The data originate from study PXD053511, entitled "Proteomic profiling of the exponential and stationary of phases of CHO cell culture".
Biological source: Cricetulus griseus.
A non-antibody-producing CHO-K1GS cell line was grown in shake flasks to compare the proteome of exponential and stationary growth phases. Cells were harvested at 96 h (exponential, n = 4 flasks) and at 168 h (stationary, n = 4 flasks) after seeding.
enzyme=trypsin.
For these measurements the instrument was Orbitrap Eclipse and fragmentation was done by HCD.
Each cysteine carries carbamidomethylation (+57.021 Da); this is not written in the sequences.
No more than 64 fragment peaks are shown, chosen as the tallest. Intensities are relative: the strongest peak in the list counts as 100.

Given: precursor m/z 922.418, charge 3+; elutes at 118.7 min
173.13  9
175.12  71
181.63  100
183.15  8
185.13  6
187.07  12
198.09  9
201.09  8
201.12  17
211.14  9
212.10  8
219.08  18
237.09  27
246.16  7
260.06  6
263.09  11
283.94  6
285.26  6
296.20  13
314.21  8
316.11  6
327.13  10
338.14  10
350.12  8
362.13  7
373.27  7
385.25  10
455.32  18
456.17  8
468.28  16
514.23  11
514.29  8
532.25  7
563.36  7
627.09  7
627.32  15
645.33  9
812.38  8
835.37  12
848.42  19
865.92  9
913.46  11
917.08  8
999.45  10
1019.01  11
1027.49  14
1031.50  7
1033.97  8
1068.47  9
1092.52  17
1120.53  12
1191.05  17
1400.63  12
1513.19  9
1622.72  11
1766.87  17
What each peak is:
m/z 237.09: y2
m/z 848.42: b15^2
m/z 219.08: y2-H2O
m/z 1766.87: b16
m/z 201.12: b2
m/z 1191.05: b23-NH3^2
m/z 627.32: b6-H2O
m/z 1027.49: b19^2
m/z 296.20: b3-H2O
m/z 1120.53: b21^2
m/z 385.25: b4
m/z 645.33: b6
m/z 173.13: a2
m/z 314.21: b3
m/z 514.29: b5
m/z 350.12: y3-H2O
m/z 316.11: internal GEE
Top hit: ISLAEMLEDLHISQDATGEEGASMMS
Assignment confidence: 90%
Modifications: none
Chemical formula: C113H185N29O45S3
Monoisotopic mass: 2764.2241 Da
Intensity explained: 31%
Bond coverage: 10 of 25
Measured neutral mass: 2764.232 Da